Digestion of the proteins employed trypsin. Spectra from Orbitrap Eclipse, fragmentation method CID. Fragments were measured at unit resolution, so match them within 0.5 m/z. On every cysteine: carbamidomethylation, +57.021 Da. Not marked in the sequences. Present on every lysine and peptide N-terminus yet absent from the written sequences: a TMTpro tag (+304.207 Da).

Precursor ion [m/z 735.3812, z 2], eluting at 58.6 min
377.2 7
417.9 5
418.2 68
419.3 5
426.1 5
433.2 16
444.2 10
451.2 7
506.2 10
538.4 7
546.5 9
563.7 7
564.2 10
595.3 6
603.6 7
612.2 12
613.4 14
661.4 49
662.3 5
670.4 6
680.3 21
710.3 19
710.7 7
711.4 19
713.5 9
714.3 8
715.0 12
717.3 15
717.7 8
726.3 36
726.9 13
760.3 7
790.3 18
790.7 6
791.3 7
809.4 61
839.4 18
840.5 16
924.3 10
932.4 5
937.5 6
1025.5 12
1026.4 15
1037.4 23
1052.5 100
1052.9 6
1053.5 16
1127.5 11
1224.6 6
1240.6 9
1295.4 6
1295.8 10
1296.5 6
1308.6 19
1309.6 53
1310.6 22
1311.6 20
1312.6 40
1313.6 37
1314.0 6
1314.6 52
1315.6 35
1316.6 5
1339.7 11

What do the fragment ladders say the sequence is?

Taking the precursor at m/z 735.3812 with its charge of 2+, we get a neutral mass of 1468.748 Da.

y series read C-terminus first; origin at water plus a proton (19.018):
y(n) 418.2: +399.2 = residues left unassigned
y(n) 680.3: +262.1 = possibly D + F, or D + M(+15.99), or M + M, or V + Y
y(n) 809.4: +129.1 = E
y(n) 924.3: +114.9 = D
y(n) 1037.4: +113.1 = L/I
From the end of the y ladder to the whole peptide (MH+): 432.4 = Q with the terminal +304.21

The b series goes from the N-terminus, and its starting value is a proton (1.007):
b1 433.2: +432.2 = Q with the terminal +304.21
b2 546.5: +113.3 = L/I
b3 661.4: +114.9 = D
b4 790.3: +128.9 = E
b5 937.5: +147.2 = F
b6 1052.5: +115.0 = D
b8 1224.6: +172.1 = possibly A + T, or D + G
From the end of the b ladder to the whole peptide (MH+, less water): 227.1 = possibly A + R, or L/I + N, or Q + V

That gives QLDEFD[gap 172.1][gap 227.1]; these steps do not settle the rest. Read L as L or I.

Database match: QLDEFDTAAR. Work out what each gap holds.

The gap of 172.1 is TA, calculated 172.085.
The gap of 227.1 is AR, calculated 227.138.
Whole peptide: calculated 1468.748 Da, measured 1468.748.

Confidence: firm
Peaks accounted for: b6+ = 1052.5 | y4+ = 418.2 | y7+ = 809.4 | b3+ = 661.4 | prec-H2O++ = 726.3 | y9+ = 1037.4 | y6+ = 680.3 | b4+ = 790.3 | b1+ = 433.2 | y8+ = 924.3 | b2+ = 546.5 | b8+ = 1224.6 | b5+ = 937.5 | y4+ isotope = 419.3